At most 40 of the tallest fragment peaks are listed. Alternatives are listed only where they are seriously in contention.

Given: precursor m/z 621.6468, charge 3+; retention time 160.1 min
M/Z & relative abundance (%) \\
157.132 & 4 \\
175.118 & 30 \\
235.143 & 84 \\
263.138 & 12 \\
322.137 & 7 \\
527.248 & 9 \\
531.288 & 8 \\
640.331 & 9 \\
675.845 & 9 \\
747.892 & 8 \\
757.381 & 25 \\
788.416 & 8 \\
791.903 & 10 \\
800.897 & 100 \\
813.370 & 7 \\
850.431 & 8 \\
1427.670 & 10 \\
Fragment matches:
m/z 175.118: y1
m/z 235.143: a2
m/z 263.138: b2
m/z 322.137: internal SYA
m/z 527.248: y10++
m/z 531.288: y4
m/z 640.331: y12++
m/z 675.845: y13++
m/z 757.381: y14++
m/z 788.416: y7
m/z 800.897: y15++
m/z 850.431: y16++
Candidate sequences:
* YVSYALLAGDASVLQDR + a sodium ion in place of a proton (+21.982 Da) (site open): 0.90

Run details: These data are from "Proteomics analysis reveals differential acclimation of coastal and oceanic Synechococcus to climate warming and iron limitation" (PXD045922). Sample details: organism: Synechococcus sp; material: cells; medium: Aquil synthetic seawater. Protease: trypsin. The mass spectrometer was Q Exactive.